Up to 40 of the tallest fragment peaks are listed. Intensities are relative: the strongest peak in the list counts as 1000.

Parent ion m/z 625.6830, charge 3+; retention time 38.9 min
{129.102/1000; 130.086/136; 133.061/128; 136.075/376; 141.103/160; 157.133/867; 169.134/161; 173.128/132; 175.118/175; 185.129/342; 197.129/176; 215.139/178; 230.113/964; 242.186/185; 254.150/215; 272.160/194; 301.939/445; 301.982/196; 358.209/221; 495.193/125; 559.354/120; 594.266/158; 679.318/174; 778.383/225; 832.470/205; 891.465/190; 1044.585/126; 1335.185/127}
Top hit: ALNDQHVLLEGTLLKPN (prob. 0.90)
Mods: none; Formula: C83H139N23O26; Monoisotopic mass: 1874.0262 Da; Precursor error: +0.5 ppm; Explained intensity: 54%; Measured neutral mass: 1874.027 Da; Peptide ends: one end was not made by the enzyme; Residues whose order the peaks leave open: A1-L2, N3-H6, L9-L14
Peaks accounted for:
y1: 133.061
y2: 230.113
y3: 358.209
b2: 185.129
b6: 679.318
b7: 778.383
b8: 891.465
a2: 157.133
int(TL-18): 197.129
int(TL): 215.139
int(LK): 242.186
int(GTL-18): 254.150
int(GTL): 272.160
int(NDQH): 495.193

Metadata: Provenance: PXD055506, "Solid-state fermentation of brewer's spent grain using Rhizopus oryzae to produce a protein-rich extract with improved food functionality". Organisms in this study: Hordeum vulgare and Rhizopus arrhizus. Sample details: treatment: solid-state fermentation with Rhizopus oryzae. Protease for the digest: trypsin. Acquisition: HCD on Q Exactive HF.